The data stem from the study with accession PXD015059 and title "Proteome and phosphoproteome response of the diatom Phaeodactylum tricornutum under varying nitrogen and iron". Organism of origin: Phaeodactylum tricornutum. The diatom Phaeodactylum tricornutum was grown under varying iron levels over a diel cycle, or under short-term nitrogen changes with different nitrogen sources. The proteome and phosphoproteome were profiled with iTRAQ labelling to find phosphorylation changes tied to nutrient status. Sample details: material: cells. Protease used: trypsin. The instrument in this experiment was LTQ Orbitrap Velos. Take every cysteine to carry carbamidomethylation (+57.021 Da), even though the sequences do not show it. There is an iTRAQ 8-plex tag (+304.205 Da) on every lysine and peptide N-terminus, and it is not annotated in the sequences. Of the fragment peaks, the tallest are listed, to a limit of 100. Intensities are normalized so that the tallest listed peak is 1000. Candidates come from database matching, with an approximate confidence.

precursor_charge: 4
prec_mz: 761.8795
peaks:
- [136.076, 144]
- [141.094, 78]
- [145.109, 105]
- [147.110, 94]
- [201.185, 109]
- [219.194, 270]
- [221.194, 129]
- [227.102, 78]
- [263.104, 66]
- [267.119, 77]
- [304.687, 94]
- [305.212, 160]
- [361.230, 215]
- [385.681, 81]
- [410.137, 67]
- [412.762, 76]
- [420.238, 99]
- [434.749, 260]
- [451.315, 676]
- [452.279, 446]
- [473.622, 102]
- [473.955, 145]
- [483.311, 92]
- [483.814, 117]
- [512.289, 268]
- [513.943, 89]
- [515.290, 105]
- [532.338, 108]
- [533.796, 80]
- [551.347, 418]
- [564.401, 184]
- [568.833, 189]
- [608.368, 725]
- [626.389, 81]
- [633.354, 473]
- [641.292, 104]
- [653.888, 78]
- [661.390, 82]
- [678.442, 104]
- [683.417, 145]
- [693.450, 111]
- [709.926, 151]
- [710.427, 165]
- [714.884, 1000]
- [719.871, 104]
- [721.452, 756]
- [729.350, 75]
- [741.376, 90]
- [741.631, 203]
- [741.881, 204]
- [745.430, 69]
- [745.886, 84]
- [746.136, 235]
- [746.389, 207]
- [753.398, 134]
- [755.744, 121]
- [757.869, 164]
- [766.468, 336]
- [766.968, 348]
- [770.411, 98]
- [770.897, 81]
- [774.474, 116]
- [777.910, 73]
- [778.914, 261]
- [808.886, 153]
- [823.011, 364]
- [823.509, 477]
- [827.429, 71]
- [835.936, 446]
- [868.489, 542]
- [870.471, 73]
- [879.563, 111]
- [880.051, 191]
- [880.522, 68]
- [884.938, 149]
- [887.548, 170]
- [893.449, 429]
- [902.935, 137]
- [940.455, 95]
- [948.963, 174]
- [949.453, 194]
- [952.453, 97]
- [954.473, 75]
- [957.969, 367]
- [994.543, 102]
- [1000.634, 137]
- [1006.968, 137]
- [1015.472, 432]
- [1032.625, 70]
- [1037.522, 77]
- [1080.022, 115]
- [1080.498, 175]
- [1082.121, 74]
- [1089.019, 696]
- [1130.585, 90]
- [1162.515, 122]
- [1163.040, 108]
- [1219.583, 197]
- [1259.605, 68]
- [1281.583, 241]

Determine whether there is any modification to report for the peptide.
Yes, modified as follows: oxidation on M5.

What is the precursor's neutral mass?
(m/z − 1.00728) × 4 = 3043.489 Da.

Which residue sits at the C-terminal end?
Lysine, symbol K.

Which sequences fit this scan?
FVGLM[Oxidation]FDEDNQYELSEERAK [confident, 99%]

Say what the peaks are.
136.076: immonium Y, 263.104: internal FD, 305.212: whole tag, 410.137: internal M[Oxidation]FD, 451.315: y1, 452.279: b1, 512.289: y6^2+, 551.347: b2, 568.833: y7^2+, 608.368: b3, 633.354: y8^2+, 714.884: y9^2+, 721.452: b4, 745.886: prec-64^4+, 746.136: prec-64^4+ 13C, 746.389: prec-64^4+ 13C2, 770.411: y10-17^2+, 778.914: y10^2+, 827.429: y11-17^2+, 835.936: y11^2+, 868.489: b5, 884.938: y12-17^2+, 893.449: y12^2+, 948.963: y13-18^2+, 949.453: y13-17^2+, 957.969: y13^2+, 1006.968: y14-17^2+, 1015.472: y14^2+, 1080.022: y15-18^2+, 1080.498: y15-17^2+, 1089.019: y15^2+, 1130.585: b7